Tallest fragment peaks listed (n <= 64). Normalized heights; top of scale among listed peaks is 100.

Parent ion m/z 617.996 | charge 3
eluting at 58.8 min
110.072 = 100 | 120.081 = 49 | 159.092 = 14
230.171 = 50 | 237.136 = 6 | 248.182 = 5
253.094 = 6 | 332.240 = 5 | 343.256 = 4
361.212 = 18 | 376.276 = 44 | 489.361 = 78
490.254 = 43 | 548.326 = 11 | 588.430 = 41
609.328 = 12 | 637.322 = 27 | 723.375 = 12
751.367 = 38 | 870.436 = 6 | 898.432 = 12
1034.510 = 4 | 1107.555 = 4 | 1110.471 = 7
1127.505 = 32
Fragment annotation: imm. H (110.07), imm. F (120.08), cleaved tag (230.17), int. HV (237.14), int. DH (253.09), b1 (361.21), y1 (376.28), y2 (489.36), b2 (490.25), y3 (588.43), a3 (609.33), b3 (637.32), a4 (723.38), b4 (751.37), a5 (870.44), b5 (898.43), b7-NH3 (1110.47), b7 (1127.51)
Candidates, best first:
#1 [+229.1629]-MEFNFNDHVLK[+229.1629] (prob. 0.99)
Modified residues: a TMT 6/10/11-plex tag on the N-terminus and a TMT 6/10/11-plex tag on K11
Share of listed intensity explained: 92%
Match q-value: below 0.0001
Species: Danio rerio
Order taken from the database: N6-D7

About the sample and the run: Sample organism: Danio rerio. The sample: material: testis; time: 21 days exposure. Protein cleavage by trypsin. The instrument used was Q Exactive.